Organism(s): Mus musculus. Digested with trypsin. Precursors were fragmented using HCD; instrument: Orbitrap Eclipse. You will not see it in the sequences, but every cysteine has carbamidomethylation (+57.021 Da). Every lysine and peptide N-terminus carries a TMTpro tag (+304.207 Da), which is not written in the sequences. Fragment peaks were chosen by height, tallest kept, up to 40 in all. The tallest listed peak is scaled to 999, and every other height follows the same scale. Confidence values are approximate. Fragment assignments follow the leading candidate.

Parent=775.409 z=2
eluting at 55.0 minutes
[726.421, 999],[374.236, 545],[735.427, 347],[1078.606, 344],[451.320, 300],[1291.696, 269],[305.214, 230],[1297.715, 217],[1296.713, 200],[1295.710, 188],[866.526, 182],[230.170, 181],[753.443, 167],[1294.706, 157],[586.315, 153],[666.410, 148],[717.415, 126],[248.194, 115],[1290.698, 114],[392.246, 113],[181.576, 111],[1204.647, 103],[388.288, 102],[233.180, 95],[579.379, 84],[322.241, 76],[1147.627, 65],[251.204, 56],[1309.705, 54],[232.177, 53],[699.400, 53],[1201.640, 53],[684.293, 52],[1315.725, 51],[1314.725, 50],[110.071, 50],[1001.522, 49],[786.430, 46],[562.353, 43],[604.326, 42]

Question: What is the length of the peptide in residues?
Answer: 8 residues in total.

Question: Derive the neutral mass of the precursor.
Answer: Neutral mass = 2 × (m/z − 1.00728) = 1548.803 Da.

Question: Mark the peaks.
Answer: y1 = 451.320; y2 = 579.379; y3 = 666.410; y4 = 753.443; y5 = 866.526; y7 = 1078.606; b3 = 684.293; y2-NH3 = 562.353; y4-H2O = 735.427; b3-H3PO4 = 586.315; b4-H3PO4 = 699.400; b5-H3PO4 = 786.430; b7-H3PO4 = 1001.522; precursor-H3PO4²⁺ = 726.421; tag ion = 305.214

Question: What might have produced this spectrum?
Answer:
  S[Phospho]PDLSSQK: 0.99

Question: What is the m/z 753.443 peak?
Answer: The ion observed at m/z 753.443 is y4. It represents the last 4 residues (SSQK), charge 1+.

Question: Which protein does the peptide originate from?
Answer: 1-phosphatidylinositol 3-phosphate 5-kinase (Pikfyve, Q9Z1T6), residues 1753 to 1760.